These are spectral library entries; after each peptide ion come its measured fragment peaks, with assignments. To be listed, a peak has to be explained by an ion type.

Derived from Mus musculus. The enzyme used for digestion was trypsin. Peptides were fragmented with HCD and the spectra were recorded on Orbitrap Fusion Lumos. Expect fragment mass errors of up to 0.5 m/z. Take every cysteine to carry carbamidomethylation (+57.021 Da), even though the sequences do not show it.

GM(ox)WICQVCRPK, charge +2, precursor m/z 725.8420
129.1 → 12 y1-H2O
159.1 → 28 imm(W)
205.1 → 38 b2
244.2 → 20 y2
391.1 → 51 b3
400.2 → 13 y3
504.1 → 24 b4
530.8 → 17 y8^2+
560.2 → 36 y4
623.7 → 53 y9^2+
659.3 → 23 y5
717.0 → 24 prec-H2O^2+
787.3 → 30 y6
947.4 → 100 y7
948.4 → 26 y7 iso1
Chance of being right: 99%

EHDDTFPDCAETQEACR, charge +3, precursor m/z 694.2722
382.2 → 36 b3
406.1 → 20 y3
535.2 → 55 y4
563.1 → 25 y9^2+
663.3 → 62 y5
668.9 → 39 y11^2+
717.3 → 18 a6
745.2 → 100 b6
746.3 → 39 b6 iso1
764.4 → 78 y6
765.3 → 31 y6 iso1
875.3 → 20 y7-H2O
893.3 → 71 y7
894.1 → 35 y7 iso1
957.3 → 21 b8
964.4 → 21 y8
Chance of being right: 99%